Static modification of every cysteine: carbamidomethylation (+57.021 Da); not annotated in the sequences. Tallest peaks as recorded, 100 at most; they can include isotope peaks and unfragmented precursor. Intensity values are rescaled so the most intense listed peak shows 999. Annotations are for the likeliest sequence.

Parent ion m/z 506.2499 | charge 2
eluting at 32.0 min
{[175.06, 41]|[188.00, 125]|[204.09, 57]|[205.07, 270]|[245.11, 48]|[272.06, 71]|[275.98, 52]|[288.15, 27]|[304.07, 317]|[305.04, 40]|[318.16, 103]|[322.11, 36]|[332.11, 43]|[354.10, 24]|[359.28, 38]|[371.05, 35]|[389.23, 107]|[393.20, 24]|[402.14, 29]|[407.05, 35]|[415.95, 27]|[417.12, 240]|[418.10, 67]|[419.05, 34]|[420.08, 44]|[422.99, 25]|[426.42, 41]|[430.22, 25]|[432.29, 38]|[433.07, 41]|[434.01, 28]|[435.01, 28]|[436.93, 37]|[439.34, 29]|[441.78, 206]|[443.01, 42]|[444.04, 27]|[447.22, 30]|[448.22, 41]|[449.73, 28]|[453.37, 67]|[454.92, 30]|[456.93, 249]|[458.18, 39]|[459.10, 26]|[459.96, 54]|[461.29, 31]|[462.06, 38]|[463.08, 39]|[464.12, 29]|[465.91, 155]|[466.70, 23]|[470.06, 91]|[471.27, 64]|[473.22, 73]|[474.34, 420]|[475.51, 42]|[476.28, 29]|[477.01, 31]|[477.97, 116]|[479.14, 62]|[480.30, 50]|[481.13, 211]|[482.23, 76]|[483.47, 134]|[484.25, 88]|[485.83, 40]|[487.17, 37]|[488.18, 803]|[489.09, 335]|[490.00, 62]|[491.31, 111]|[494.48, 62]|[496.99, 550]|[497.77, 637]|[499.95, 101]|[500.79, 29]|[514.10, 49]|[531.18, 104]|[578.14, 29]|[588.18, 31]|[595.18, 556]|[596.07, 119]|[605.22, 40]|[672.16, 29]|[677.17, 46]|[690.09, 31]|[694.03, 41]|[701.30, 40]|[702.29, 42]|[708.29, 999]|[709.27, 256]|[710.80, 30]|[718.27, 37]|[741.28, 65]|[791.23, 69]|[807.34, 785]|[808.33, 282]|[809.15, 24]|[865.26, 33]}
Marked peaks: 204.09 (y2 +GK), 318.16 (y3 +N), 481.13 (y4 +Y), 595.18 (y5 +N), 708.29 (y6 +L), 807.34 (y7 +V), 477.97 (y8^2+ +M(ox)), 205.07 (b2 +GM(ox)), 304.07 (b3 +V), 417.12 (b4 +L), 531.18 (b5 +N), 808.33 (b7 +YN), 865.26 (b8 +G), 578.14 (y5-17), 188.00 (b2-17), 677.17 (b6-17), 791.23 (b7-17), 496.99 (p-18^2+), 418.10 (b4 iso1), 482.23 (y4 iso1), 596.07 (y5 iso1), 709.27 (y6 iso1), 809.15 (b7 iso1)
Top candidate: GM(ox)VLNYNGK, 99%
Chemical formula: C43H70N12O14S
Precursor error: -0.3 ppm
Explained intensity: 48%
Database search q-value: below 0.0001
Taxon: Escherichia coli

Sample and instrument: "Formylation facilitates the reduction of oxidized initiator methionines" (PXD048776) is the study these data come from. The sample was prepared from Escherichia coli. Conditions of this sample: method: C18 nanoLC, Orbitrap Fusion Lumos, positive mode, DDA CID. The digest was prepared with trypsin. How were the ions fragmented? By CID. Low-resolution MS/MS; allow 0.5 m/z on fragment masses.